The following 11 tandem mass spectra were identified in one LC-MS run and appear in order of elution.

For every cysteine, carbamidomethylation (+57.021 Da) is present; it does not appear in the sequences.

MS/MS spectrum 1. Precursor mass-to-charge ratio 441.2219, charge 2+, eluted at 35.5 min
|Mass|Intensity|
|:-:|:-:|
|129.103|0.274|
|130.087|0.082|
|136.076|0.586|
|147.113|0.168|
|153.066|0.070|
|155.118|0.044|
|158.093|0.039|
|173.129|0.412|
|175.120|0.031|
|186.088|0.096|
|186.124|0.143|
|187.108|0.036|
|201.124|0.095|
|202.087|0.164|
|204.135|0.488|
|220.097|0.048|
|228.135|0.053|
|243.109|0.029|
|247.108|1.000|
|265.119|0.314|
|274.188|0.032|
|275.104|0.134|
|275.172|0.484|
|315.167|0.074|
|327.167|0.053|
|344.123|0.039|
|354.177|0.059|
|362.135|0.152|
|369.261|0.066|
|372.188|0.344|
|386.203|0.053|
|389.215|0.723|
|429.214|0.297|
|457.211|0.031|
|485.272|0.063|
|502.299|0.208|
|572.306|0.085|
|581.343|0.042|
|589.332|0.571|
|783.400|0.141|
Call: EYSLNAGK, probability 0.99
Fragment matches:
129.103 y1-H2O
130.087 y1-NH3
136.076 imm(Y)
147.113 y1
158.093 internal NA-CO
173.129 internal SL-CO
186.088 internal NA
186.124 y2-H2O
187.108 y2-NH3
201.124 internal SL
204.135 y2
228.135 internal LN
243.109 internal NAG
265.119 a2
275.104 b2-H2O
275.172 y3
315.167 internal SLN
362.135 b3-H2O
372.188 y4-NH3
386.203 internal SLNA
389.215 y4
485.272 y5-NH3
502.299 y5
572.306 y6-NH3
589.332 y6

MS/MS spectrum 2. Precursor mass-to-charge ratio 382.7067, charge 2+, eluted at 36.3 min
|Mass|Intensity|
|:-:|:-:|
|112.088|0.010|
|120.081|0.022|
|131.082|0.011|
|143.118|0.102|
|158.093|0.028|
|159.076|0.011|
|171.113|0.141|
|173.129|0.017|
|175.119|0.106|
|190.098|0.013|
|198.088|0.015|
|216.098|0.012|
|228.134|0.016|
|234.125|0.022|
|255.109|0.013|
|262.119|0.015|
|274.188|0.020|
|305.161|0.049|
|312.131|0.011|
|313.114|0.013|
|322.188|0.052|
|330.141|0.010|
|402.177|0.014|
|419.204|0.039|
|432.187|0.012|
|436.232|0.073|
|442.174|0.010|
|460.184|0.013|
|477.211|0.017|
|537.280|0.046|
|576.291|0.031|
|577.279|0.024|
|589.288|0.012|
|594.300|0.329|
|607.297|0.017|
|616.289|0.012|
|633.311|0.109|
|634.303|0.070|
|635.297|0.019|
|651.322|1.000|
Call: LGGTNFR, probability 0.99
Fragment matches:
112.088 imm(R-NH3)
120.081 imm(F)
131.082 internal GT-CO
143.118 a2
158.093 y1-NH3
159.076 internal GT
171.113 b2
175.119 y1
198.088 internal TN-H2O
216.098 internal TN
228.134 b3
234.125 internal NF-CO
262.119 internal NF
305.161 y2-NH3
322.188 y2
330.141 internal GGTN
419.204 y3-NH3
436.232 y3
537.280 y4
576.291 y5-H2O
577.279 y5-NH3
594.300 y5
633.311 y6-H2O
651.322 y6

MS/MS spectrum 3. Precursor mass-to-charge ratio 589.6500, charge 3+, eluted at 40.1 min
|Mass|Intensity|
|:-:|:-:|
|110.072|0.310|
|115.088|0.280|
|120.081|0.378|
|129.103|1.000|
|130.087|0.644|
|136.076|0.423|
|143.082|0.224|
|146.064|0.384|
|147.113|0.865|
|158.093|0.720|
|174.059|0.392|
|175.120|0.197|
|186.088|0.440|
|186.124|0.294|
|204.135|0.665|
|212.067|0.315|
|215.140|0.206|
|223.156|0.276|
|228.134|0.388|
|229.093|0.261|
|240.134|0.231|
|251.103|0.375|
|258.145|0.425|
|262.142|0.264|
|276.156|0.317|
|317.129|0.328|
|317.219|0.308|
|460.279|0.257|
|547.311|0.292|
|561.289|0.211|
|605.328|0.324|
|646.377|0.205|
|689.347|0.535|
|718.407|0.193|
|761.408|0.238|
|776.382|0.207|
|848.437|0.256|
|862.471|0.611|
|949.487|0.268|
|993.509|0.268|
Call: LTRGKFN[+0.9840]TSDVSAIEK, probability 0.99
Fragment matches:
120.081 imm(F)
129.103 y1-H2O
130.087 y1-NH3
147.113 y1
186.124 b3(2+)
215.140 b2
258.145 y2-H2O
276.156 y2
460.279 y4
547.311 y5
561.289 b10(2+)
646.377 y6
761.408 y7
848.437 y8
949.487 y9

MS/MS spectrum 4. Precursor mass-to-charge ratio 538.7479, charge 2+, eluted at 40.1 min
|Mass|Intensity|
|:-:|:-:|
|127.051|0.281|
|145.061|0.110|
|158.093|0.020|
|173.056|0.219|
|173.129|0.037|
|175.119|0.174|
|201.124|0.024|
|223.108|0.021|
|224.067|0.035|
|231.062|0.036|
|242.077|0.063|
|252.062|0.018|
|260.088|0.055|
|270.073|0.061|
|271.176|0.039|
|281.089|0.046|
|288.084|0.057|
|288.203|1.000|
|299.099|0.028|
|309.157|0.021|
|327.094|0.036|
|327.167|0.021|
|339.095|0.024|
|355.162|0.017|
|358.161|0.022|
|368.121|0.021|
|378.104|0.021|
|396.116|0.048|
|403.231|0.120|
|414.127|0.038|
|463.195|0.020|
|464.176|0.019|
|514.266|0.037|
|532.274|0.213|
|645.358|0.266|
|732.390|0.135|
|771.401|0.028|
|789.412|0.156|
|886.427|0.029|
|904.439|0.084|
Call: GDDGSLEDIR, probability 0.99
Fragment matches:
145.061 a2
158.093 y1-NH3
173.056 b2
173.129 internal SL-CO
175.119 y1
201.124 internal SL
231.062 internal DD
260.088 a3
270.073 b3-H2O
271.176 y2-NH3
288.084 b3
288.203 y2
327.094 b4-H2O
358.161 internal LED
403.231 y3
414.127 b5-H2O
514.266 y4-H2O
532.274 y4
645.358 y5
732.390 y6
771.401 y7-H2O
789.412 y7
886.427 y8-H2O
904.439 y8

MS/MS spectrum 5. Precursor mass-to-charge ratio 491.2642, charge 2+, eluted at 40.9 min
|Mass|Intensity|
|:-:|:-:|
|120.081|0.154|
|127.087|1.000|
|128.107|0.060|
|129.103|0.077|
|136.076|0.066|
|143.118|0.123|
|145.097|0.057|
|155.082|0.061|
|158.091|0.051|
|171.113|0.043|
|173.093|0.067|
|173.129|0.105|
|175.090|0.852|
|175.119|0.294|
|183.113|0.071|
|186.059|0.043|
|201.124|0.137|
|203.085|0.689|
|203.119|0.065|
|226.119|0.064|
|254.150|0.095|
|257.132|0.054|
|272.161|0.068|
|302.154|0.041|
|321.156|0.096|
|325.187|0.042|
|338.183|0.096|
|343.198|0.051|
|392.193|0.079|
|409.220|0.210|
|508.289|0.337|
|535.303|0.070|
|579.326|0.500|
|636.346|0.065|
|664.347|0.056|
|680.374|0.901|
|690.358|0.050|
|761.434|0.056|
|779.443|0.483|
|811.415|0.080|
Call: AMVTAVAYR, probability 0.99
Fragment matches:
136.076 imm(Y)
143.118 internal AV-CO
145.097 internal TA-CO
155.082 internal TA-H2O
158.091 y1-NH3
171.113 internal AV
173.093 internal TA
173.129 internal VT-CO
175.090 a2
175.119 y1
183.113 internal VT-H2O
201.124 internal VT
203.085 b2
254.150 internal VTA-H2O
272.161 internal VTA
302.154 b3
321.156 y2-NH3
338.183 y2
343.198 internal TAVA
392.193 y3-NH3
409.220 y3
508.289 y4
579.326 y5
680.374 y6
761.434 y7-H2O
779.443 y7

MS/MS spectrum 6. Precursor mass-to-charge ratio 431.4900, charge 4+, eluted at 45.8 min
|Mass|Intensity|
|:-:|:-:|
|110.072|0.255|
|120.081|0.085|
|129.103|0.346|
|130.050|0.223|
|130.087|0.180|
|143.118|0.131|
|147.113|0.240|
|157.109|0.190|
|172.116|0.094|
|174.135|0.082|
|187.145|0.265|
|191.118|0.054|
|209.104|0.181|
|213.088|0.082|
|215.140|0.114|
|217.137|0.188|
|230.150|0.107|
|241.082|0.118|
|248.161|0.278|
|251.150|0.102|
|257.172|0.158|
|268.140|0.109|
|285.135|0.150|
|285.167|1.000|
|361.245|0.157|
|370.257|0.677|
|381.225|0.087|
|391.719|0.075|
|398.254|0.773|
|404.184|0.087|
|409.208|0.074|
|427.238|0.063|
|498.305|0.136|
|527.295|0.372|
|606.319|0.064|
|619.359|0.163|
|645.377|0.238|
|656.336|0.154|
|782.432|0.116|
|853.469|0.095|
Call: RQIEETLAHFHLTK, probability 0.99
Fragment matches:
110.072 imm(H)
120.081 imm(F)
129.103 y1-H2O
130.087 y1-NH3
147.113 y1
187.145 internal TL-CO
191.118 b3-NH3(2+)
209.104 internal AH
215.140 internal TL
230.150 y2-H2O
248.161 y2
251.150 internal HL
257.172 a2
268.140 b2-NH3
285.135 internal HF
285.167 b2
361.245 y3
370.257 a3
381.225 b3-NH3
391.719 y6(2+)
398.254 b3
427.238 y7(2+)
498.305 y4
527.295 b4
645.377 y5
656.336 b5
782.432 y6
853.469 y7

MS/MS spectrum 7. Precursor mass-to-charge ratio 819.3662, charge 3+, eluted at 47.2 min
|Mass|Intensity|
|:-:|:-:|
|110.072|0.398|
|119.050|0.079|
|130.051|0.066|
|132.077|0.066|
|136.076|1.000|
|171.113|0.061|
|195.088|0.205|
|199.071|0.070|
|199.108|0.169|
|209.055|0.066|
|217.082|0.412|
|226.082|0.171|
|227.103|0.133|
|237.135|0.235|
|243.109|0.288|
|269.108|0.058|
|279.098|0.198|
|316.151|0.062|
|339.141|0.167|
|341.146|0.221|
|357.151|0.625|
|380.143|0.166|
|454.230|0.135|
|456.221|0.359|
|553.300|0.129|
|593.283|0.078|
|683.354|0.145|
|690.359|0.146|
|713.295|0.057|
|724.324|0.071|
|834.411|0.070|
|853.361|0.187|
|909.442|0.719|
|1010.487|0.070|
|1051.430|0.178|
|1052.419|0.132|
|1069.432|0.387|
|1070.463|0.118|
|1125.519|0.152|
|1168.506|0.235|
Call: NQNVHMESEVYDTPENIVHGSG, probability 0.99
Fragment matches:
110.072 imm(H)
136.076 imm(Y)
171.113 internal TP-CO
195.088 internal HG
199.071 internal ES-H2O
199.108 internal TP
217.082 internal ES
226.082 b2-NH3
227.103 internal PE
237.135 internal VH
243.109 b2
269.108 internal HM
279.098 internal YD
316.151 internal SEV
339.141 b3-H2O
341.146 internal PEN
357.151 b3
380.143 internal YDT
454.230 internal PENI
456.221 b4
553.300 internal PENIV
593.283 b5
683.354 y7
690.359 internal PENIVH
724.324 b6
853.361 b7
909.442 y9
1010.487 y10
1051.430 b9-H2O
1052.419 b9-NH3
1069.432 b9
1125.519 y11
1168.506 b10

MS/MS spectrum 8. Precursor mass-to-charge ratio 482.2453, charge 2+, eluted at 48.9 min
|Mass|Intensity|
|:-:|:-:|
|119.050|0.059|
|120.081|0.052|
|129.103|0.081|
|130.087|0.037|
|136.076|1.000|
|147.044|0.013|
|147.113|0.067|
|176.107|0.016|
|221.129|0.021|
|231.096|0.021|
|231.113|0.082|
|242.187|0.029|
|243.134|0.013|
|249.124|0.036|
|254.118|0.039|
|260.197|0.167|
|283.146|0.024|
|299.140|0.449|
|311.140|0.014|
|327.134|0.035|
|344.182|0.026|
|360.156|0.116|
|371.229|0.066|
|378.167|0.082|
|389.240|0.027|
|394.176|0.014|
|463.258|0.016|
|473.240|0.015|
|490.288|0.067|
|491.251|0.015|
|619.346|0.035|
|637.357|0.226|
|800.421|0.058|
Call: YYFTELK, probability 0.99
Fragment matches:
120.081 imm(F)
129.103 y1-H2O
130.087 y1-NH3
136.076 imm(Y)
147.113 y1
221.129 internal FT-CO
231.096 internal TE
231.113 internal FT-H2O
242.187 y2-H2O
243.134 internal EL
249.124 internal FT
260.197 y2
283.146 internal YF-CO
299.140 a2
311.140 internal YF
327.134 b2
344.182 internal TEL
360.156 internal FTE-H2O
371.229 y3-H2O
378.167 internal FTE
389.240 y3
473.240 parent-H2O(2+)
490.288 y4
491.251 internal FTEL
619.346 y5-H2O
637.357 y5
800.421 y6

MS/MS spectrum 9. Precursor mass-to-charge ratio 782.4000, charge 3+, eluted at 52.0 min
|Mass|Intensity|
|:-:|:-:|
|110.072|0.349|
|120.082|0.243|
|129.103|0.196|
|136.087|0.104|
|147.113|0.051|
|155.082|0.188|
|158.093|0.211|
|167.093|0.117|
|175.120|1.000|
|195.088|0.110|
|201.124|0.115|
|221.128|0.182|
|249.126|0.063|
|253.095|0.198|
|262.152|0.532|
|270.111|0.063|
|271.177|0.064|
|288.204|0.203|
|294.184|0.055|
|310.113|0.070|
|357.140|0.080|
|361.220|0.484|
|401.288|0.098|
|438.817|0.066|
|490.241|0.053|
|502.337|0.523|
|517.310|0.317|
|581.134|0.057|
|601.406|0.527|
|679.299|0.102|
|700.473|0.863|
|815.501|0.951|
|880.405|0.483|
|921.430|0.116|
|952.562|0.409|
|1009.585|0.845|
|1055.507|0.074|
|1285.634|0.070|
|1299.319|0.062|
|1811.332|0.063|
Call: [+42.0106]-WTKGFKATDCVGHDVVTLLR, probability 0.90
Fragment matches:
110.072 imm(H)
120.082 imm(F)
158.093 y1-NH3
167.093 internal GH-CO
175.120 y1
195.088 internal GH
201.124 internal VT
253.095 internal HD
271.177 y2-NH3
288.204 y2
401.288 y3
502.337 y4
601.406 y5
700.473 y6
815.501 y7
952.562 y8
1009.585 y9

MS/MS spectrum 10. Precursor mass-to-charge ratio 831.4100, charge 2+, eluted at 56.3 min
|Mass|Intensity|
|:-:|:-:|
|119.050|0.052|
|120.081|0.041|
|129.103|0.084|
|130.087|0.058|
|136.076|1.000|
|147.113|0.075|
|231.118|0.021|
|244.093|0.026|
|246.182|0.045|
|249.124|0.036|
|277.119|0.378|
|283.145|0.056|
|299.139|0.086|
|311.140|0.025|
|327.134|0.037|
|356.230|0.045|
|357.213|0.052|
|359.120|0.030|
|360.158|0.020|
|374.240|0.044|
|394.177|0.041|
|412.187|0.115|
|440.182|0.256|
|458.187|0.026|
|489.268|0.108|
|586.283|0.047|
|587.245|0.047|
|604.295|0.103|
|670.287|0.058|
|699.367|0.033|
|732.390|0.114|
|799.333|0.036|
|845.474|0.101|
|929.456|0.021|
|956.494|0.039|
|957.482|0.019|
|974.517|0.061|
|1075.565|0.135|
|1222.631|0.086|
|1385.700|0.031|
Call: [+42.0106]-AYYFTELKDDQVK, probability 0.99
Fragment matches:
120.081 imm(F)
129.103 y1-H2O
130.087 y1-NH3
136.076 imm(Y)
147.113 y1
244.093 internal DQ
246.182 y2
249.124 a2
277.119 b2
283.145 internal YF-CO
299.139 internal YY-CO
311.140 internal YF
327.134 internal YY
356.230 y3-H2O
357.213 y3-NH3
359.120 internal DDQ
374.240 y3
412.187 a3
440.182 b3
458.187 internal DDQV
489.268 y4
586.283 y5-H2O
604.295 y5
670.287 b5-H2O
732.390 y6
799.333 b6-H2O
845.474 y7
957.482 y8-NH3
974.517 y8
1075.565 y9
1222.631 y10
1385.700 y11

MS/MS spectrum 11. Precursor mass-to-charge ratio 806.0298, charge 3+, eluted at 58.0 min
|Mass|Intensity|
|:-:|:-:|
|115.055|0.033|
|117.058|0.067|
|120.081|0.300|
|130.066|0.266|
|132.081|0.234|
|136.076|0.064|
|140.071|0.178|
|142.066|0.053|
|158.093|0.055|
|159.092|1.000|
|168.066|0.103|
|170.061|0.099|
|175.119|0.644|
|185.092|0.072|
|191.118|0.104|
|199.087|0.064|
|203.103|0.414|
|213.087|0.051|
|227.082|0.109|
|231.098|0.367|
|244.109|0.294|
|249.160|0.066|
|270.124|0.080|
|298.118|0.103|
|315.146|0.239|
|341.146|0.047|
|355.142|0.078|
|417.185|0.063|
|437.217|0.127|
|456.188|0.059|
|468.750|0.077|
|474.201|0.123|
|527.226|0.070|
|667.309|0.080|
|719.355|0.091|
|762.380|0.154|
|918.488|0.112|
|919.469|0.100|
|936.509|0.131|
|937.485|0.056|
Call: TEWGAFGDDGSLEDIRTEFDR, probability 0.90
Fragment matches:
120.081 imm(F)
158.093 y1-NH3
159.092 imm(W)
175.119 y1
203.103 a2
213.087 b2-H2O
231.098 b2
244.109 internal WG
315.146 internal WGA
437.217 y3
456.188 b4-H2O
468.750 y7(2+)
474.201 b4
527.226 b5-H2O
667.309 y5
719.355 y12(2+)
918.488 y7-H2O
919.469 y7-NH3

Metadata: The sample under study is from Homo sapiens. Fragmentation = HCD.